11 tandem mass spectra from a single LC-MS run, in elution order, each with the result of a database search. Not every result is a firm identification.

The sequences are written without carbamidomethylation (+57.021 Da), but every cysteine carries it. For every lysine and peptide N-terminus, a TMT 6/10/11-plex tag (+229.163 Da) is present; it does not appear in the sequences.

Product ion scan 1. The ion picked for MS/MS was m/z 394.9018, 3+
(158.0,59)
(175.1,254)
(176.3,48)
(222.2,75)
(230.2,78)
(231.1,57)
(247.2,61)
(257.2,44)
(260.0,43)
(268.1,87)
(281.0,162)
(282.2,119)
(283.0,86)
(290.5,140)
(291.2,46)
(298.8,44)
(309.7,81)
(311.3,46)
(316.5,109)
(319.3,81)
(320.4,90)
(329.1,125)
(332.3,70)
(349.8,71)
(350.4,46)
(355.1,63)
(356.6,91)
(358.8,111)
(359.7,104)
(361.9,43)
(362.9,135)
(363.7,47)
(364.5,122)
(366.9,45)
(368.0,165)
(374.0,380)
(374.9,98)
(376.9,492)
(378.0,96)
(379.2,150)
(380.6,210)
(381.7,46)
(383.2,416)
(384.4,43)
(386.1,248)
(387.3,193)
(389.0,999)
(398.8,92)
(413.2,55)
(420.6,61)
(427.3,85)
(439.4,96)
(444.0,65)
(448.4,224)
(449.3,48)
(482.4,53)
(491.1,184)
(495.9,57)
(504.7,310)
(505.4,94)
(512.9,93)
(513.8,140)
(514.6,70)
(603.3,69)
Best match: RGHTDVIR
Estimated probability: 50%
Fragment matches: y1 = 175.1, y5 = 603.3, b1 = 386.1, b5(2+) = 398.8, b6(2+) = 448.4, b7(2+) = 504.7, p-H2O(3+) = 389.0

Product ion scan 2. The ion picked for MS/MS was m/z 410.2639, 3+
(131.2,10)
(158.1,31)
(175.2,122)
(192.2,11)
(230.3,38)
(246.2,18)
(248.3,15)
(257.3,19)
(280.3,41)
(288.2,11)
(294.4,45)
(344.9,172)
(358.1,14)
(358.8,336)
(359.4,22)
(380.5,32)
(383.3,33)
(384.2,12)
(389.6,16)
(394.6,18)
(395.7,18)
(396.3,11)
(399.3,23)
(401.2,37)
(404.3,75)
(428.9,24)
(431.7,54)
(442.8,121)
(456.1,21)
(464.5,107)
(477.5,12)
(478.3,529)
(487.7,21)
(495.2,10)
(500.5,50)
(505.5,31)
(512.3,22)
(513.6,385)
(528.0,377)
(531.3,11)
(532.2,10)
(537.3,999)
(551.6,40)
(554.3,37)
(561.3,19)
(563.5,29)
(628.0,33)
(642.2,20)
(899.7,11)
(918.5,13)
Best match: KEPAAVR
Estimated probability: 75%
Fragment matches: y1 = 175.2, y5 = 513.6, y6 = 642.2, b1(2+) = 294.4, b2(2+) = 358.8, b4(2+) = 442.8, b5(2+) = 478.3, b6(2+) = 528.0, y1-NH3 = 158.1, y4-NH3 = 399.3

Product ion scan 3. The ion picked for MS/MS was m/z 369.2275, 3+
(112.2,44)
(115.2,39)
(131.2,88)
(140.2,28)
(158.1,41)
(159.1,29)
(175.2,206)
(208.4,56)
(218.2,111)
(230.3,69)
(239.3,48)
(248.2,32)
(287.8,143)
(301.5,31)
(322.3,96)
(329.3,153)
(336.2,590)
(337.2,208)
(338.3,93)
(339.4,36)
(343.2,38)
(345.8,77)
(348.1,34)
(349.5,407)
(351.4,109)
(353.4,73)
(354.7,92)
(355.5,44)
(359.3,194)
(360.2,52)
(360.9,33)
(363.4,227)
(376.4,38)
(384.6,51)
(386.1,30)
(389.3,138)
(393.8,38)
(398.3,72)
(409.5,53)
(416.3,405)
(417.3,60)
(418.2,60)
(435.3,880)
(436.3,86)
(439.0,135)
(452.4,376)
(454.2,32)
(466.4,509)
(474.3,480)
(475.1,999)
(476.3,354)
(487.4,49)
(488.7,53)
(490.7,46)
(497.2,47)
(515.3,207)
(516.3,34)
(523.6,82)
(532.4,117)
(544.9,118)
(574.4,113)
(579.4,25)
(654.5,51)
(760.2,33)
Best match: VSVRPYR
Estimated probability: 90%
Calculated mass: 1104.6607 Da | Precursor error: +0.0 ppm | Cleavages seen: 5 of 6 | Species: Paratrimastix pyriformis
Fragment matches: y1 = 175.2, y3 = 435.3, y3(2+) = 218.2, y5(2+) = 345.8, y6(2+) = 389.3, b1 = 329.3, b2 = 416.3, b3 = 515.3, b4(2+) = 336.2, b6(2+) = 466.4, y1-NH3 = 158.1, y4-NH3 = 574.4, b2-H2O = 398.3, b4-NH3 = 654.5, a3 = 487.4, p-H2O(3+) = 363.4, y3 isotope = 436.3, b3 isotope = 516.3

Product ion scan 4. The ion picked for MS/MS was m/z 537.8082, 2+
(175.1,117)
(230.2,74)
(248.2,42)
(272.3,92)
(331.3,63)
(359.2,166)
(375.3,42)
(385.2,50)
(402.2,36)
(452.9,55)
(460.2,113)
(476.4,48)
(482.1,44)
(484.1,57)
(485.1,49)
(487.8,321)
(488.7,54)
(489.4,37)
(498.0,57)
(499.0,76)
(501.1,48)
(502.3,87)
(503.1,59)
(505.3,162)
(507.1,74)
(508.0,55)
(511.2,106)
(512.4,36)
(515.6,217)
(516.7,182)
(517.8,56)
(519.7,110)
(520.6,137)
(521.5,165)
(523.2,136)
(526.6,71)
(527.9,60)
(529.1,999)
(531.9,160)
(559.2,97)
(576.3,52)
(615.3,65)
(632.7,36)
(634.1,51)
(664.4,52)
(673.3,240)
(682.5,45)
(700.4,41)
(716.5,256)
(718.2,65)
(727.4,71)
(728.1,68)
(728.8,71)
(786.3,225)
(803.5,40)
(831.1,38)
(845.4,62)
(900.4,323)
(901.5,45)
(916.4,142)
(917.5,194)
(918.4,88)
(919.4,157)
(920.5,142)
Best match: ETVNINR
Estimated probability: 85%
Calculated mass: 1073.6032 Da | Precursor error: -1.3 ppm | Cleavages seen: 6 of 6 | Species: Paratrimastix pyriformis
Fragment matches: y1 = 175.1, y3 = 402.2, y5 = 615.3, y6 = 716.5, b1 = 359.2, b2 = 460.2, b3 = 559.2, b4 = 673.3, b5 = 786.3, b6 = 900.4, y3-NH3 = 385.2, a1 = 331.3, p-H2O(2+) = 529.1, b6 isotope = 901.5

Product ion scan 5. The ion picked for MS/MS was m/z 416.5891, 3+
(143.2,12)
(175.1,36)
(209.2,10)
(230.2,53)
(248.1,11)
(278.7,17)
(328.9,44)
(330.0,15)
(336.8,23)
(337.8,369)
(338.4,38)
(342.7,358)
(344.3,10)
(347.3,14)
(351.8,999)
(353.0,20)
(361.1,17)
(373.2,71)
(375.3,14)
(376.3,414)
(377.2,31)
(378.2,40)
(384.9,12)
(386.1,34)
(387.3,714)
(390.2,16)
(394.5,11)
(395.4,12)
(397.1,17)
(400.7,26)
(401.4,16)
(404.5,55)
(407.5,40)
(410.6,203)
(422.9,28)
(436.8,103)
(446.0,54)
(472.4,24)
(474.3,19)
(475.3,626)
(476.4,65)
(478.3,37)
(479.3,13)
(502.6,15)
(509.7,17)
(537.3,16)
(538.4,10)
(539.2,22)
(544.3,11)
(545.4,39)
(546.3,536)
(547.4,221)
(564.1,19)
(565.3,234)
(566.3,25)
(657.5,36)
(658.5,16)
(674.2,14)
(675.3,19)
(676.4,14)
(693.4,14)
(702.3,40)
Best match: TFSHAVK
Estimated probability: 80%
Fragment matches: y1 = 376.3, y2 = 475.3, y3 = 546.3, b2 = 478.3, b3 = 565.3, b4 = 702.3, b4(2+) = 351.8, b5(2+) = 387.3, b6(2+) = 436.8, y4(2+) or b4-H2O(2+) = 342.7, p-H2O(3+) = 410.6, y1 isotope = 377.2, y2 isotope = 476.4, b2 isotope = 479.3, y3 isotope = 547.4, b3 isotope = 566.3

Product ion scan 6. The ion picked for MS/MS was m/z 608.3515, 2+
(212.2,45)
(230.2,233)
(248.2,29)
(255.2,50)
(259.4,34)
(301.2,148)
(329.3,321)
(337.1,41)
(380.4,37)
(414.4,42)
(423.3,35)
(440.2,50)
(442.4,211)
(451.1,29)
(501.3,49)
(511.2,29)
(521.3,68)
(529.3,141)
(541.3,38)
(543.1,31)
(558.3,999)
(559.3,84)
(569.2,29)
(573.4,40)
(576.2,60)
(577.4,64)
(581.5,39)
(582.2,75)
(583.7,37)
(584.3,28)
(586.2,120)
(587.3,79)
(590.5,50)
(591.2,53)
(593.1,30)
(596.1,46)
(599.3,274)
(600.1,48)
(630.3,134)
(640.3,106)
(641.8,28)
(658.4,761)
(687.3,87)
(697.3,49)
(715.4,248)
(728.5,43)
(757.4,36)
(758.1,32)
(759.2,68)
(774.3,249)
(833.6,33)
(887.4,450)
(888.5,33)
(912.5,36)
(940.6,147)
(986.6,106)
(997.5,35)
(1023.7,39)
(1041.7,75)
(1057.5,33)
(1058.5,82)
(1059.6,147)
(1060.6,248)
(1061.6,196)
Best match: VLSEGPQTR
Estimated probability: 90%
Calculated mass: 1214.6822 Da | Precursor error: +5.1 ppm | Cleavages seen: 7 of 8 | Species: Paratrimastix pyriformis
Fragment matches: y5 = 558.3, y6 = 687.3, y7 = 774.3, y8 = 887.4, b1 = 329.3, b2 = 442.4, b3 = 529.3, b4 = 658.4, b5 = 715.4, b7 = 940.6, b8 = 1041.7, y5-NH3 = 541.3, y7-NH3 = 757.4, a1 = 301.2, a2 = 414.4, a7 = 912.5, p-H2O(2+) = 599.3, y5 isotope = 559.3, y8 isotope = 888.5

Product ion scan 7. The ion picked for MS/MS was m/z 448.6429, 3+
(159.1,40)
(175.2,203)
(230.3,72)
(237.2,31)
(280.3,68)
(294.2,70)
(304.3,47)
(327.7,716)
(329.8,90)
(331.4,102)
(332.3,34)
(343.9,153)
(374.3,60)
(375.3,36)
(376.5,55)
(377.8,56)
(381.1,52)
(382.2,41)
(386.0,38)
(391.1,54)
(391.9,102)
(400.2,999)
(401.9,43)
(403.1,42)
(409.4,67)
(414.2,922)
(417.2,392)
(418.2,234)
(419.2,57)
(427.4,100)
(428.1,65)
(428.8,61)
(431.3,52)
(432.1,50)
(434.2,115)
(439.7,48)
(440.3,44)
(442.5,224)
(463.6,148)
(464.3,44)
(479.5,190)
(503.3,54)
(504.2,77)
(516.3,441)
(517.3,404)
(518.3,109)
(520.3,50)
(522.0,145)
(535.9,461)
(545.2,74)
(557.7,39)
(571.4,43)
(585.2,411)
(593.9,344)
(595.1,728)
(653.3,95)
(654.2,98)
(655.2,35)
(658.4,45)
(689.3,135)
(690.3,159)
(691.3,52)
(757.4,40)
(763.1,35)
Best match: KVITGLVR
Estimated probability: 80%
Fragment matches: y1 = 175.2, y5 = 545.2, y6(2+) = 329.8, y7 = 757.4, b2(2+) = 343.9, b3(2+) = 400.2, b5(2+) = 479.5, b6(2+) = 535.9, b7(2+) = 585.2

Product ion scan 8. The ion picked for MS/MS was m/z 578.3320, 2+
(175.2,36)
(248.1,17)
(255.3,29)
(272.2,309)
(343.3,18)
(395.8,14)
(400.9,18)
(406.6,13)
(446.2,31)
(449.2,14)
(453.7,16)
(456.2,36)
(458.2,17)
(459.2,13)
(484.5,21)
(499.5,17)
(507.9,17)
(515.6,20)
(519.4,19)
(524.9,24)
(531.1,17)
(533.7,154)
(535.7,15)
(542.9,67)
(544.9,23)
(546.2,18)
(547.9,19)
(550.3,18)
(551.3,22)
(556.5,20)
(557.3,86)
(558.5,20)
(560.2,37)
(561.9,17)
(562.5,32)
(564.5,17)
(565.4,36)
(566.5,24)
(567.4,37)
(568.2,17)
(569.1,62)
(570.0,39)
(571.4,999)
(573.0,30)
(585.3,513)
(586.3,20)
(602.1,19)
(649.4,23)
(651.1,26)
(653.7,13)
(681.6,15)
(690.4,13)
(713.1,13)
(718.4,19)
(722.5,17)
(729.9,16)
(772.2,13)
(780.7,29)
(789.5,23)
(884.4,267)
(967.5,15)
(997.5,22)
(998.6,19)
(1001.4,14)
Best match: LLDPSEPR
Estimated probability: 85%
Calculated mass: 1154.6498 Da | Precursor error: -0.3 ppm | Cleavages seen: 4 of 7 | Species: Paratrimastix pyriformis
Fragment matches: y1 = 175.2, y2 = 272.2, y5 = 585.3, b2 = 456.2, b3 = 571.4, b6 = 884.4, y2-NH3 = 255.3, y5-H2O = 567.4, y5 isotope = 586.3

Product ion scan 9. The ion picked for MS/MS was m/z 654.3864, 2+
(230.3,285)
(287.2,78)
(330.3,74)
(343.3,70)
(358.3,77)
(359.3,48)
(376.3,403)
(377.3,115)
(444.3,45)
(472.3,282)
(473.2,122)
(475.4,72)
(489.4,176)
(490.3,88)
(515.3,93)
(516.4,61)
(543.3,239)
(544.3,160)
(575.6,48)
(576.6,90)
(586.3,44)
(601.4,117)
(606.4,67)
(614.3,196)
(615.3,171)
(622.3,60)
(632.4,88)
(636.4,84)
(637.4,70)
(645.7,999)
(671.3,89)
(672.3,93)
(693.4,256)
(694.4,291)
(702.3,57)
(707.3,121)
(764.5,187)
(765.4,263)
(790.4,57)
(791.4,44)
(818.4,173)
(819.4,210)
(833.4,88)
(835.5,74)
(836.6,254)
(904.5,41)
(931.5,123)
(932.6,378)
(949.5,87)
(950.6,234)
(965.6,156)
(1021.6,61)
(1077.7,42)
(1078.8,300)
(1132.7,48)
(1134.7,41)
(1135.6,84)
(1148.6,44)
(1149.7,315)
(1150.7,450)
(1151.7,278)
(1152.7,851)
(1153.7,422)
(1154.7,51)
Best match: IEETMVK
Estimated probability: 85%
Calculated mass: 1306.7572 Da | Precursor error: +0.8 ppm | Cleavages seen: 6 of 6 | Species: Paratrimastix pyriformis
Fragment matches: y1 = 376.3, y2 = 475.4, y3 = 606.4, y4 = 707.3, y5 = 836.6, y6 = 965.6, b1 = 343.3, b2 = 472.3, b3 = 601.4, b4 = 702.3, b5 = 833.4, b6 = 932.6, y1-H2O = 358.3, a2 = 444.3, a6 = 904.5, p-H2O(2+) = 645.7, y1 isotope = 377.3, b2 isotope = 473.2

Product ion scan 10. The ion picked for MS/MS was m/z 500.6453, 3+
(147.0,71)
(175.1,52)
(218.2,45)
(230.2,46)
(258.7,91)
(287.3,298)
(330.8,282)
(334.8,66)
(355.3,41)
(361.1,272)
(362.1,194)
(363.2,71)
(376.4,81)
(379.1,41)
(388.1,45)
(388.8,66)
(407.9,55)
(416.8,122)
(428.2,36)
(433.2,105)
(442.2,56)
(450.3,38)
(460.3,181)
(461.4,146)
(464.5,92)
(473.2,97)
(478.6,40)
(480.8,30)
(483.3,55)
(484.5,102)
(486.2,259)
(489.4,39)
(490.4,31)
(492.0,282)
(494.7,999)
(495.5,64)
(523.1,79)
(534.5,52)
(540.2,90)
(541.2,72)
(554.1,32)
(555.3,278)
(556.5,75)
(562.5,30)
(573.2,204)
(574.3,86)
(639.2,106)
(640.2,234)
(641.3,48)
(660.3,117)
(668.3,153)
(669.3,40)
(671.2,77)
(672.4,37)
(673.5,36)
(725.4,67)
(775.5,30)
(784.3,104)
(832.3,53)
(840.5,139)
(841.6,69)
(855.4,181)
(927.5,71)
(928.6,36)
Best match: not identified

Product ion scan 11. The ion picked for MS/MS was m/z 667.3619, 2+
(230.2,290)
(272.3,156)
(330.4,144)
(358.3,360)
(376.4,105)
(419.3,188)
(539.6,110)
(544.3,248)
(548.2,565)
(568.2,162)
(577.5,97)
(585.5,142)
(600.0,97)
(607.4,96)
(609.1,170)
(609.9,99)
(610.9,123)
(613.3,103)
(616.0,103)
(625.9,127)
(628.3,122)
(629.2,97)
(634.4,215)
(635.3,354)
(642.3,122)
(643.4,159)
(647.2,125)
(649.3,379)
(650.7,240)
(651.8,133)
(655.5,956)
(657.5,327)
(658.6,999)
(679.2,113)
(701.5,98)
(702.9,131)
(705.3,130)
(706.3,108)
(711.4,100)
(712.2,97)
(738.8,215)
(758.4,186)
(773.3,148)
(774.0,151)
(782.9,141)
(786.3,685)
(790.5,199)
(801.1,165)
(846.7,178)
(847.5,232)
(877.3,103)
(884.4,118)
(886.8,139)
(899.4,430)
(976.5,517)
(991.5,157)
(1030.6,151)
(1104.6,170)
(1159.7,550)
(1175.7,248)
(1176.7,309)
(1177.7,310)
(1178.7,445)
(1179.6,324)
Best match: QWIELMER
Estimated probability: 90%
Calculated mass: 1332.7063 Da | Precursor error: +2.2 ppm | Cleavages seen: 7 of 7 | Species: Paratrimastix pyriformis
Fragment matches: y4 = 548.2, y6 = 790.5, y7 = 976.5, b1 = 358.3, b2 = 544.3, b3 = 657.5, b4 = 786.3, b5 = 899.4, b6 = 1030.6, b7 = 1159.7, a1 or y5-H2O(2+) = 330.4, p-H2O(2+) = 658.6

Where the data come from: Sample source (organism): Paratrimastix pyriformis. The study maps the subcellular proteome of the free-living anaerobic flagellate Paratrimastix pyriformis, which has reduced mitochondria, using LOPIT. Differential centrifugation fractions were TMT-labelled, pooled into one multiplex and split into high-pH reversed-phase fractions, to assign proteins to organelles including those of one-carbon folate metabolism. Sample conditions: material: cells; tmt channels: differential centrifugation subcellular fractions (LOPIT). The protease used was trypsin. Fragmentation: CID; instrument: Orbitrap Fusion. Fragments were measured at unit resolution, so match them within 0.5 m/z.